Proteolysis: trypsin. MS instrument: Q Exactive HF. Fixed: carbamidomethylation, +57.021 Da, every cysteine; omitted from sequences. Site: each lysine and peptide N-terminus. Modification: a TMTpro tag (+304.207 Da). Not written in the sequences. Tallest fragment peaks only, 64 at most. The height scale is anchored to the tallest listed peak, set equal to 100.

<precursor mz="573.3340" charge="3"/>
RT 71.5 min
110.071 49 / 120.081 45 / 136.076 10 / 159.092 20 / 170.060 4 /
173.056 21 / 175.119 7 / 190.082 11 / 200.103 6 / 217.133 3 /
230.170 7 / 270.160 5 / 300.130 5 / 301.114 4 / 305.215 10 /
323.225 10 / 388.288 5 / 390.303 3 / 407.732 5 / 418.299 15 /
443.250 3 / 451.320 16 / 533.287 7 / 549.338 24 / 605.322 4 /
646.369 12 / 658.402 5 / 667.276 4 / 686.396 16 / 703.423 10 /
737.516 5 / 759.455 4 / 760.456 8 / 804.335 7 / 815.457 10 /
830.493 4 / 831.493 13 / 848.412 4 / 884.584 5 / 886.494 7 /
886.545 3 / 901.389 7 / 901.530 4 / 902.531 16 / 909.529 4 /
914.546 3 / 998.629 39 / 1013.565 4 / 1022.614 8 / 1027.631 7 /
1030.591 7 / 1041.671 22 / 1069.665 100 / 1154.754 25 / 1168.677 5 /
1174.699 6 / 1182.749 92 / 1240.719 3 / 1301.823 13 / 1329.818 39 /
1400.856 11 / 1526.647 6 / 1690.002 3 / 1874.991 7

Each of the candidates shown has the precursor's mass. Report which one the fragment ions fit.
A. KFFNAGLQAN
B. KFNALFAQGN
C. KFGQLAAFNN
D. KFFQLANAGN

Which one? B, KFNALFAQGN.

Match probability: 0.99
Labelled peaks:
120.081 immonium F
173.056 y2-NH3
190.082 y2
200.103 int(AQ)
300.130 y3-H2O
301.114 y3-NH3
305.215 intact tag
737.516 b1
884.584 b2
998.629 b3
1041.671 a4
1069.665 b4
1154.754 a5
1182.749 b5
1301.823 a6
1329.818 b6
1400.856 b7